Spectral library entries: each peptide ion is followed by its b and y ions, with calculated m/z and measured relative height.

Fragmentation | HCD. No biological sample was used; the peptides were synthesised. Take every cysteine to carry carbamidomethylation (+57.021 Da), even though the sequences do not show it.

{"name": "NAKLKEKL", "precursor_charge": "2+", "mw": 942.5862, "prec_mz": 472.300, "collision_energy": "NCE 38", "mz_values": [517.33,630.42,260.20,758.51,132.10,427.27,389.24,415.28,186.09,379.76,406.75,829.55,314.18,684.40], "intensity_values": [1000,924,722,696,583,430,405,380,367,228,215,177,165,139], "label": ["y4","y5","y2","y6","y1","b4","y3","y7++","b2","y6++","b7++","y7","b3","b6"]}

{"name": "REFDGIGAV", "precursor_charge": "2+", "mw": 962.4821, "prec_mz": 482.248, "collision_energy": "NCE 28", "mz_values": [775.37,846.41,605.27,118.09,718.35,189.12,548.25,388.19,246.14,359.68,303.14], "intensity_values": [1000,550,450,380,320,150,120,80,60,50,10], "label": ["b7","b8","b5","y1","b6","y2","b4","b7++","y3","b6++","b5++"]}

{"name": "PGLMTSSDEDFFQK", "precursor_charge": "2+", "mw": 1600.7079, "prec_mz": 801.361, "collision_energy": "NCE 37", "mz_values": [155.08,268.17,569.31,422.24,1203.52,1015.44,1033.41,275.17,147.11,928.40,1102.47,684.34,399.21,813.38,1334.56,500.25,789.34,918.39], "intensity_values": [1000,980,240,200,190,170,150,140,120,110,110,100,90,90,60,30,20,20], "label": ["b2","b3","y4","y3","y10","y8","b10","y2","y1","y7","y9","y5","b4","y6","y11","b5","b8","b9"]}

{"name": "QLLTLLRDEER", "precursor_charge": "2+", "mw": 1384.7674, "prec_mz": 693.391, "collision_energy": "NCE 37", "mz_values": [175.12,304.16,433.20,242.15,953.58,1082.62,355.23,548.23,1211.66,572.82,456.28,629.36,516.28,838.55,817.42,1031.55,1144.63,409.21,465.75,569.37,930.50], "intensity_values": [1000,870,490,350,310,240,170,150,130,70,60,60,50,50,40,40,40,20,20,20,20], "label": ["y1","y2","y3","b2","b8","b9","b3","y4","b10","y9++","b4","y10++","y8++","b7","y6","y8","y9","y6++","y7++","b5","y7"]}